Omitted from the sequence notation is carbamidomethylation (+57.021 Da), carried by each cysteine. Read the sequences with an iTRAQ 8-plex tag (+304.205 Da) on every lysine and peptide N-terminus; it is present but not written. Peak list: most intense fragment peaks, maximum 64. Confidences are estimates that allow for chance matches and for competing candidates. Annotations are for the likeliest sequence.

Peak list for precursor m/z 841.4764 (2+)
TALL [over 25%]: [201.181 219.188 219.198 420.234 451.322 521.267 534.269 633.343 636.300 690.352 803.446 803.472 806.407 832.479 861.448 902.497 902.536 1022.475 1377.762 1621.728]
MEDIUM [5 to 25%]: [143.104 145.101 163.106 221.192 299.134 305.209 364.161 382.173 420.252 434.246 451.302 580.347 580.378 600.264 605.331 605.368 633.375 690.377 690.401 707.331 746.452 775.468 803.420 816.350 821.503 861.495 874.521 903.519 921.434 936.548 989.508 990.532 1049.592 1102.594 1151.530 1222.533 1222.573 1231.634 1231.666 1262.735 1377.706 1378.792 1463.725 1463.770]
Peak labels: 451.322 (y1+ +K); 580.347 (y2+ +E); 821.503 (y4+ +QI); 1049.592 (y6+ +ID); 1262.735 (y8+ +NV); 420.234 (b1+ +D); 534.269 (b2+ +N); 633.343 (b3+ +V); 861.448 (b5+ +ID); 989.508 (b6+ +Q); 1102.594 (b7+ +I); 1231.634 (b8+ +E); 803.472 (y4-H2O+); 832.479 (prec-H2O++); 305.209 (whole tag)
Putative peptide: DNVIDQIEK
P(correct): 99%
Formula: C59[13C]14H124N18[15N]2O24
Calculated monoisotopic mass: 1680.9508 Da
Error: -7.4 ppm
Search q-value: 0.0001
Order not fixed by the main ion series: I4-D5

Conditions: Species sampled: Arachis hypogaea. Conditions of this sample: run type: fraction series; material: shell; extract: high-pH reversed-phase peptide fraction; itraq channels: mixed treatment conditions. Proteins were cut into peptides with trypsin. Measurements were performed with TripleTOF 5600 as the instrument.